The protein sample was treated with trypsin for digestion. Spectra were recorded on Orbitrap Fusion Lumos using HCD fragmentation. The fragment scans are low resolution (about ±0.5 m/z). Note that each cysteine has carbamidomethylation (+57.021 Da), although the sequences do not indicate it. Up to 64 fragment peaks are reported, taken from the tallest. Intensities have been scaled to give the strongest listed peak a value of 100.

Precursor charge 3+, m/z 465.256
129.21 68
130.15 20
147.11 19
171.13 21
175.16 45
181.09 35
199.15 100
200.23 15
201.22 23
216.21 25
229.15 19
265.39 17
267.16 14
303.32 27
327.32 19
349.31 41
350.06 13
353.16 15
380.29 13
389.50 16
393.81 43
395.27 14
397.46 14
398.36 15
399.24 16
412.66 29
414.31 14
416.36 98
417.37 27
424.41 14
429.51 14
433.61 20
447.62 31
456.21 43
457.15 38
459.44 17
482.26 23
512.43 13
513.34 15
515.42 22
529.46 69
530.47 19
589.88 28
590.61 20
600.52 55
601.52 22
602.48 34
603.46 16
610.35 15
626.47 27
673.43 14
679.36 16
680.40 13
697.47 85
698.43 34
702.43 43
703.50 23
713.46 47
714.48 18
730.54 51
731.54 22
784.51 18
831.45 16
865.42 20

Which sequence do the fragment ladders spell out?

The precursor, m/z 465.256 with charge state 3+, has neutral mass 1392.746 Da.

Starting from water plus a proton (19.018), the y series reads from the C-terminus:
y1 175.16: +156.14 = R
y2 303.32: +128.16 = K/Q
y3 416.36: +113.04 = L/I
y4 529.46: +113.10 = L/I
y5 600.52: +71.06 = A
y7 784.51: +183.99 = possibly A + L/I, or P + S (order not shown)
Mass difference, last y ion to MH+: 609.24 = a gap (residues unknown)

Starting from a proton (1.007), the b series reads from the N-terminus:
b2 216.21: +215.20 = possibly K/Q + S, or N + T (order not shown)
b3 353.16: +136.95 = H
b4 482.26: +129.10 = E
b5 610.35: +128.09 = K/Q
b(n) 865.42: +255.07 = possibly R + V (order not shown)

Reading, N- to C-terminus: [215.20]HE(K/Q)[183.99]ALL(K/Q)R (unresolved stretches are given as masses). I and L are not distinguished.

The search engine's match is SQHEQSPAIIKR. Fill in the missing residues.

215.20: SQ, 215.091 by calculation
183.99: SP, 184.085 by calculation
The whole peptide comes to 1392.747 Da, against 1392.746 measured.

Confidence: firm
Ion assignments: {"199.15": "b2-NH3", "416.36": "y3", "697.47": "y6 or b6", "529.46": "y4", "600.52": "y5", "175.16": "y1", "393.81": "y10^3", "349.31": "y6^2 or b6^2", "589.88": "y10^2", "417.37": "y3 iso1", "303.32": "y2", "216.21": "b2", "482.26": "b4", "601.52": "y5 iso1", "433.61": "b8^2", "865.42": "b8", "530.47": "y4 iso1", "784.51": "y7", "459.44": "p-H2O^3", "265.39": "y4^2", "679.36": "b6-H2O", "610.35": "b5", "353.16": "b3", "424.41": "b8-H2O^2", "512.43": "y4-NH3 or y9-H2O^2"}